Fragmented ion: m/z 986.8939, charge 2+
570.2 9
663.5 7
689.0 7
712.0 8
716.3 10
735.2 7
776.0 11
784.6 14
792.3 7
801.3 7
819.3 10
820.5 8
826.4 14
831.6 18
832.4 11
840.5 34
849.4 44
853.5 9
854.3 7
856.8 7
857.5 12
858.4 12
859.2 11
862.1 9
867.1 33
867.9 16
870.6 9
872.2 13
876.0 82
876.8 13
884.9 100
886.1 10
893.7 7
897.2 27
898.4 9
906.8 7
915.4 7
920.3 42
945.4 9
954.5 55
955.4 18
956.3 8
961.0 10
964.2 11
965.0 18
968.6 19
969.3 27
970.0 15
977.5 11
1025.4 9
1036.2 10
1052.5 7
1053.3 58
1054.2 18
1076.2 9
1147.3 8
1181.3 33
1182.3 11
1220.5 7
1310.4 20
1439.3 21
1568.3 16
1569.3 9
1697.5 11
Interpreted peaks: {"b(7)": 712.0, "y(6)": 792.3, "b(16)++": 849.4, "b(17)++": 884.9, "b(9)": 897.2, "y(7)": 920.3, "b(11)-NH3": 1036.2, "b(11)": 1053.3, "b(11) M+1": 1054.2, "y(9)": 1076.2, "y(10)": 1147.3, "b(12)": 1181.3, "b(12) M+1": 1182.3, "b(13)": 1310.4, "b(14)": 1439.3, "b(15)": 1568.3, "b(15) M+1": 1569.3, "b(16)": 1697.5}
Top candidate: SNDNGHSNAGVQEEEEAW
Assignment confidence: high, 99%
Mods: none
Calculated monoisotopic mass: 1971.7831 Da
Share of listed intensity explained: 41%
Bond coverage: 10 of 17
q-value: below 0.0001
Protein: RNA helicase (BEMITA_LOCUS10306, A0A9P0F4J5)
Protein positions: 602-619

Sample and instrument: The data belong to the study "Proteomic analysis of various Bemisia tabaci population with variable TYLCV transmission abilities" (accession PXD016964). Organism of origin: Bemisia tabaci. Recorded for this sample: material: whole adult insects; medium: cotton seedlings. Proteins were digested with trypsin. Instrument | LTQ Orbitrap Velos. Low-resolution MS/MS; allow 0.5 m/z on fragment masses.